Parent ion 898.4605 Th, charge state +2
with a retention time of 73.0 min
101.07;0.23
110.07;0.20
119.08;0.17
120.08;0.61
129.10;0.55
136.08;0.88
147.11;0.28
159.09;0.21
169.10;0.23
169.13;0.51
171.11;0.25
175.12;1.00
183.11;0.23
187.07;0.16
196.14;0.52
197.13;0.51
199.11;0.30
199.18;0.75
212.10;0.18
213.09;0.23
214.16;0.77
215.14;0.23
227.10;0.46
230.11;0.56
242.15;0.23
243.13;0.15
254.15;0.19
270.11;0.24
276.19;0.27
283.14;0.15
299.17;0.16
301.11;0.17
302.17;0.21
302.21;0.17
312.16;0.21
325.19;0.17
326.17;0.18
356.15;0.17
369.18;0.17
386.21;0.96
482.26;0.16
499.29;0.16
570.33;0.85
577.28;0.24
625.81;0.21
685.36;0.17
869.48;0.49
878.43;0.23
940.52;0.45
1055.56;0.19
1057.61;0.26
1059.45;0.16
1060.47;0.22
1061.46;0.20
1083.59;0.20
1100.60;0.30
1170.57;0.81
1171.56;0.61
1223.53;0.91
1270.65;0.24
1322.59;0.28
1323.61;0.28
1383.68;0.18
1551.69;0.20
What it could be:
1. LLGENVDDAALDALPNR (0.99)
PTMs: none | Precursor error: -2.6 ppm | Share of listed intensity explained: 30% | Bonds covered: 9 of 16 | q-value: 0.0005 | Source protein: Nicastrin (PHATRDRAFT_43532, B7FSJ4) | Position in protein: 294-310 | Taxon: Phaeodactylum tricornutum | Precursor neutral mass: 1794.906 Da
Matched peaks:
y1	175.12
y3	386.21
y5	570.33
y11	1170.57
a2	199.18
y8	869.48
y9	940.52
y11-NH3 2+	577.28
y13	1383.68
GEN internal	301.11
y3-NH3	369.18
LPN internal	325.19
y6	685.36
y4	499.29

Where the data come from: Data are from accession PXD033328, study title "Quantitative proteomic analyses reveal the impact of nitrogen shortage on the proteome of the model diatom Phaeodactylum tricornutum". Source organism: Phaeodactylum tricornutum. 20 µg protein stacked in NuPAGE gel, in-gel trypsin digestion, tip-based strong cation exchange into 4 fractions, C18 desalting; nanoLC (Reprosil C18, 140 min gradient) on Q Exactive HF, data-dependent MS/MS. Experimental condition: strain: Pt1 CCMP2561; material: cells; time: 7 days. Protease for the digest: trypsin. For these measurements the instrument was Q Exactive HF and fragmentation was done by HCD.